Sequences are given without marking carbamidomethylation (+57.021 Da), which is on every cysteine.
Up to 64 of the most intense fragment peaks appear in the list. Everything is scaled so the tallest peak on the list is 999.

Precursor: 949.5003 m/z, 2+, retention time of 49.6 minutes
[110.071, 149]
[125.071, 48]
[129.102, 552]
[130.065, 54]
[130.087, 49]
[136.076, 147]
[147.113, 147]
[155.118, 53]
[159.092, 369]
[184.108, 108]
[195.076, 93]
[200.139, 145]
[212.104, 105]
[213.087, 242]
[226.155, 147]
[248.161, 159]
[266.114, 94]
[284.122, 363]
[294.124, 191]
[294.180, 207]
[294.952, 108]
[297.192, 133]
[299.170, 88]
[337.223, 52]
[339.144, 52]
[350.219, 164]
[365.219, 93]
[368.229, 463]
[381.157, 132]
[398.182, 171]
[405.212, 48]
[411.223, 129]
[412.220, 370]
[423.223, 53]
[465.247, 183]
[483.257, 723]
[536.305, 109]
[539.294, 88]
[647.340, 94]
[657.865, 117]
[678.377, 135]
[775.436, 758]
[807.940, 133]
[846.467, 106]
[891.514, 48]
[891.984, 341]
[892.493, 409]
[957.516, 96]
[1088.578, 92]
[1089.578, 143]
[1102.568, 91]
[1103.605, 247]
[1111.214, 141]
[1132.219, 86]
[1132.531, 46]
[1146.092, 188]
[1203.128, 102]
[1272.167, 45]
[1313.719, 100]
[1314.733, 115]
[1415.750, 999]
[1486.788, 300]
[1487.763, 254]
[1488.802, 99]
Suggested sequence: DPAKAPNTPDILEIEFK, 0.99
Modifications: none | Elemental formula: C86H136N20O28 | Precursor mass error: +1.4 ppm | Share of listed intensity explained: 58% | Bonds covered: 11 of 16 | Protein match: Argininosuccinate synthase (ASS1, P00966) | Protein positions: 212-228 | Order not shown by the fragments: P6-T8, P9-D10, I11-E13
Annotated peaks:
[110.071, 149] (n/a)
[125.071, 48] (n/a)
[129.102, 552] (y1-H2O)
[130.065, 54] (n/a)
[130.087, 49] (y1-NH3)
[136.076, 147] (n/a)
[147.113, 147] (y1)
[155.118, 53] (n/a)
[159.092, 369] (n/a)
[184.108, 108] (int PN-CO)
[195.076, 93] (b2-H2O)
[200.139, 145] (int AK)
[212.104, 105] (int PN)
[213.087, 242] (b2)
[226.155, 147] (n/a)
[248.161, 159] (n/a)
[266.114, 94] (b3-H2O)
[284.122, 363] (b3)
[294.124, 191] (n/a)
[294.180, 207] (y2)
[294.952, 108] (n/a)
[297.192, 133] (int PAK)
[299.170, 88] (n/a)
[337.223, 52] (n/a)
[339.144, 52] (n/a)
[350.219, 164] (n/a)
[365.219, 93] (n/a)
[368.229, 463] (int PAKA)
[381.157, 132] (n/a)
[398.182, 171] (n/a)
[405.212, 48] (y3-H2O)
[411.223, 129] (n/a)
[412.220, 370] (b4)
[423.223, 53] (y3)
[465.247, 183] (b5-H2O)
[483.257, 723] (b5)
[536.305, 109] (y4)
[539.294, 88] (n/a)
[647.340, 94] (y5-H2O)
[657.865, 117] (n/a)
[678.377, 135] (n/a)
[775.436, 758] (n/a)
[807.940, 133] (y14(2+))
[846.467, 106] (n/a)
[891.514, 48] (y7)
[891.984, 341] (y16(2+))
[892.493, 409] (y16(2+)+i)
[957.516, 96] (n/a)
[1088.578, 92] (n/a)
[1089.578, 143] (n/a)
[1102.568, 91] (b11-H2O)
[1103.605, 247] (y9)
[1111.214, 141] (n/a)
[1132.219, 86] (n/a)
[1132.531, 46] (n/a)
[1146.092, 188] (n/a)
[1203.128, 102] (n/a)
[1272.167, 45] (n/a)
[1313.719, 100] (n/a)
[1314.733, 115] (n/a)
[1415.750, 999] (y12)
[1486.788, 300] (y13)
[1487.763, 254] (n/a)
[1488.802, 99] (n/a)

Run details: The sample was sourced from Homo sapiens. The data were collected using HCD fragmentation.